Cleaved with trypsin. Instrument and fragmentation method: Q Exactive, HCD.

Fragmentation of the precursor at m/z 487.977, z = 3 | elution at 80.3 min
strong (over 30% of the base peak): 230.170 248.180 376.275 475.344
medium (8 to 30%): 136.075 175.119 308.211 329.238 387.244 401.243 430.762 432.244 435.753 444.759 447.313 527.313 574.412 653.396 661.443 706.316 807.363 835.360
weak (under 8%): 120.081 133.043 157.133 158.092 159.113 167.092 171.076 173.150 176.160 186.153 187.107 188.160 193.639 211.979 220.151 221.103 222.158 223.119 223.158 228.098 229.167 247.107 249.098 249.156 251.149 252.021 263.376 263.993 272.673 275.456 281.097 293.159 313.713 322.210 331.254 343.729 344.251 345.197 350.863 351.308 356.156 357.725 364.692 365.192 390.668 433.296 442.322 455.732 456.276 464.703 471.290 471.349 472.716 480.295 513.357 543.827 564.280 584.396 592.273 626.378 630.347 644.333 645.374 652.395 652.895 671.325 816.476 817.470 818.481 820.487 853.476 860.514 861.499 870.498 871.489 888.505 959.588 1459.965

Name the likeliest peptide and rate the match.
(tmt)-RSAVASSVVK(tmt) - secure

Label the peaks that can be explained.
b1++ (193.639), intact tag (230.170), b3++ (272.673), b4++ (322.210), b5++ (357.725), y1 (376.275), b6++ (401.243), b7-H2O++ (435.753), b7++ (444.759), b2-NH3 (456.276), y2 (475.344), b3-NH3 (527.313), b9++ (543.827), y3 (574.412), b4-NH3 (626.378), y4 (661.443), a7 (860.514), b7-H2O (870.498), b7-NH3 (871.489), b7 (888.505)

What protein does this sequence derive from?
Histone deacetylase 7 (HDAC7, Q8WUI4), residues 77 to 86.

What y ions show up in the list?
y1, y2, y3 and y4.

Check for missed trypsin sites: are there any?
No cut occurred after R1, so the count is 1.